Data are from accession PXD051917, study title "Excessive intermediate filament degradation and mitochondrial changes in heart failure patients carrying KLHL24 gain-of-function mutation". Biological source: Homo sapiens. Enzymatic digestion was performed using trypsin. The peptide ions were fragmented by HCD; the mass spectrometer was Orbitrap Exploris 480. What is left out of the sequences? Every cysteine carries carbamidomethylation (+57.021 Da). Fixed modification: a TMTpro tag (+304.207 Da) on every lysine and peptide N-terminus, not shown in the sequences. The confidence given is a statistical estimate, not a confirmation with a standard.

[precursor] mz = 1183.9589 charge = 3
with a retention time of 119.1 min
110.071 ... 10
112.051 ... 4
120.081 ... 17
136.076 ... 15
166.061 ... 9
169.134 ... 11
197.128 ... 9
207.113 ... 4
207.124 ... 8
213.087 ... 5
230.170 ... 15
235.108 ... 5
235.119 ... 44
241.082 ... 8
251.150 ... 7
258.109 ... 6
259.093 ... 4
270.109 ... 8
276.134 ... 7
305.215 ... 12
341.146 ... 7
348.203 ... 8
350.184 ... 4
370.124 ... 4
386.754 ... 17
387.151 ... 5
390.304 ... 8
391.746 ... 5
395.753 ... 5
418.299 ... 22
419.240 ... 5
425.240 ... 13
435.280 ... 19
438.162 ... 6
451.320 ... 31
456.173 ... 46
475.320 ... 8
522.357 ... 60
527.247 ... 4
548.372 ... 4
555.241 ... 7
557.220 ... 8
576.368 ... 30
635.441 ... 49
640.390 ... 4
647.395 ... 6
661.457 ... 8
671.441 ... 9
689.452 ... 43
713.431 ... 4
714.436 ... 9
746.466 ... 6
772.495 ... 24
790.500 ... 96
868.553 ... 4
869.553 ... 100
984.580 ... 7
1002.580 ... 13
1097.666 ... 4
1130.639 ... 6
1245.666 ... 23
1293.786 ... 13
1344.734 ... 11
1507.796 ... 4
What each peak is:
451.320  y1
522.357  y2
635.441  y3
772.495  y4
386.754  y4++
869.553  y5
435.280  y5++
984.580  y6
1097.666  y7
1293.786  y9
647.395  y9++
418.299  b1
475.320  b2
576.368  b3
689.452  b4
790.500  b5
1002.580  b7
1130.639  b9
1245.666  b10
1344.734  b11
1507.796  b12
671.441  b4-H2O
390.304  a1
548.372  a3
661.457  a4
169.134  PV-CO internal
197.128  PV internal
207.113  SF-CO internal
207.124  PH-CO internal
213.087  PD internal
235.108  SF internal
235.119  PH internal
241.082  EE-H2O internal
251.150  HL internal
258.109  QE internal
259.093  EE internal
270.109  PDG internal
276.134  FQ internal
341.146  PDGA internal
348.203  PHL internal
387.151  QEE internal
419.240  PHLA internal
425.240  PVLD internal
456.173  PDGAD internal
555.241  PDGADV internal
110.071  imm(H)
120.081  imm(F)
136.076  imm(Y)
305.215  cleaved tag
Candidate: LGTITPDGADVYSFQEEEPVLDPHLAK
Assignment confidence: 0.99
PTMs: only the fixed ones
Molecular formula: C148[13C]14H251N33[15N]4O51
Monoisotopic mass: 3548.8536 Da
Precursor error: +0.4 ppm
Share of listed intensity explained: 91%
Bond coverage: 18 of 26
Source protein: Ubiquitin carboxyl-terminal hydrolase 13 (USP13, Q92995)
Residues: 260-286
Organism: Homo sapiens
Precursor neutral mass: 3548.855 Da